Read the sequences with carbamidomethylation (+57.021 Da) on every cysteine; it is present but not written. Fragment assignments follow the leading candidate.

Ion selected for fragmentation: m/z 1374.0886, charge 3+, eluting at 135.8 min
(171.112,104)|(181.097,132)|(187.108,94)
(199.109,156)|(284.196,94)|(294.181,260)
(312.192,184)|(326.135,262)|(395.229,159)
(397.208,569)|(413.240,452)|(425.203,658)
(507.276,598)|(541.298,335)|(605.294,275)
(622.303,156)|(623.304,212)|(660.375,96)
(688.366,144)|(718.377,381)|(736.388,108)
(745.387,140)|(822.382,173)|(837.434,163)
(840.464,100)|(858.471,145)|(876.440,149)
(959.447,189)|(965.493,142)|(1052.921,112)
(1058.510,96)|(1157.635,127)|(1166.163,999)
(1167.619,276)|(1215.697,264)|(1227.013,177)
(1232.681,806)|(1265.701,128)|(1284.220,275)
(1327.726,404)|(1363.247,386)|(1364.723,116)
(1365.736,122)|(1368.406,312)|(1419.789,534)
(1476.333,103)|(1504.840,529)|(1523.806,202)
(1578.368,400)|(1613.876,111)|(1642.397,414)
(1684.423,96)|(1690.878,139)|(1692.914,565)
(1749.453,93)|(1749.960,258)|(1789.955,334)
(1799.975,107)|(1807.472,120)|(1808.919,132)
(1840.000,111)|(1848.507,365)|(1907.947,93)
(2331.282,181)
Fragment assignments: y22++ (1166.163), b4 (425.203), y5 (507.276), a4 (397.208), y33++ (1692.914), y27++ (1419.789), y29++ (1504.840), int PTLT (413.240), y32++ (1642.397), y25++ (1327.726), y30++ (1578.368), y26++ (1363.247), b7-H2O (718.377), y36++ (1848.507), int PTLTGA (541.298), b18 (1789.955), p-NH3+++ (1368.406), y24++ (1284.220), b6-H2O (605.294), y23++ (1215.697), b3 (326.135), int PTL-H2O (294.181), b34++ (1749.960), b6 (623.304), y15 (1523.806), y9 (959.447), int PTL (312.192), y22 (2331.282), y8 (822.382), b8 (837.434), y6 (622.303), int PT (199.109), b9-H2O (876.440), b10 (965.493), b17 (1690.878), int PT-H2O (181.097), y37+++ (1265.701), y22-NH3++ (1157.635), b35++ (1807.472), y31++ (1613.876), y36-NH3++ (1840.000), b7 (736.388), y35++ (1799.975), int GI (171.112), y28++ (1476.333), y16++ (840.464), y10 (1058.510), y33-NH3++ (1684.423), int GIL (284.196), y34++ (1749.453)
Call: [Gln->pyro-Glu]-QVDVPTLTGAFGILASHVPTLQVLRPGLVVVHAEDGTTTK - near certain
Mods: cyclisation to pyroglutamate on the N-terminus | Calculated monoisotopic mass: 4119.2368 Da | Precursor error: +1.7 ppm | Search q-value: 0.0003 | Measured neutral mass: 4119.244 Da | Order not shown by the fragments: Q1-D3, P19-L24, P26-V30, A33-E34, G36-K40

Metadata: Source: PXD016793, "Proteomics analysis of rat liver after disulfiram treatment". This one is from Rattus norvegicus. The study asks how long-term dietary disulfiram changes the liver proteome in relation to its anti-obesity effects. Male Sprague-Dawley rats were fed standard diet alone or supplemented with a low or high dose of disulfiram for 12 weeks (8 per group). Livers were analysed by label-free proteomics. The sample: strain: Sprague-Dawley; material: liver; treatment: none (standard diet alone); dose: 0 mg/kg body weight; medium: standard diet; time: 12 weeks. Digestion of the proteins employed trypsin. How were the spectra acquired? On Q Exactive, using HCD.